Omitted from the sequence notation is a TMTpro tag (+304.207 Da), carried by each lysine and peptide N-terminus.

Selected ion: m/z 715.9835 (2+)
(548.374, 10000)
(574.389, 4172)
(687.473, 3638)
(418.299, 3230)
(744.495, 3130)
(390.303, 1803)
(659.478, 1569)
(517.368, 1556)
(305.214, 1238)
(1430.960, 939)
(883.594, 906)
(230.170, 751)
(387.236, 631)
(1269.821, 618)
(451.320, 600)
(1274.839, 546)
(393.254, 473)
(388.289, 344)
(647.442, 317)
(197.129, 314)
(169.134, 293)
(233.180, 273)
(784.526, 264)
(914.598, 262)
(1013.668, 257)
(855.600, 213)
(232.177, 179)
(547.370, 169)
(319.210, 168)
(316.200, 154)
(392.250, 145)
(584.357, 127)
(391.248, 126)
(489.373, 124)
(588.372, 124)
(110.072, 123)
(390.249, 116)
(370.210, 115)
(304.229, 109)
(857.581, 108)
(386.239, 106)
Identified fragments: 548.374 is y2, 574.389 is b3, 687.473 is b4, 418.299 is b1, 744.495 is y4, 390.303 is a1, 659.478 is a4, 517.368 is b2, 305.214 is tag ion, 1430.960 is p, 883.594 is b6, 451.320 is y1, 647.442 is y3, 197.129 is int PV, 169.134 is int PV-CO, 784.526 is b5, 914.598 is y6, 1013.668 is y7, 855.600 is a6, 489.373 is a2, 857.581 is y5
Call: IVGIPVPK - 99%
Chemical formula: C56[13C]14H121N11[15N]4O15
Monoisotopic mass: 1429.9518 Da
Matched intensity: 87%
Bonds covered: 7 of 7
Precursor neutral mass: 1429.952 Da
Order not fixed by the main ion series: none

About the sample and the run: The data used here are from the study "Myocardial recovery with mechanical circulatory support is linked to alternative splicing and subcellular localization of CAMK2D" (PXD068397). Source organism: Homo sapiens. The protease here was trypsin. Spectrometer: Q Exactive HF-X. Peaks come from MaxQuant's processed lists, in which most multiply charged fragments are given as 1+.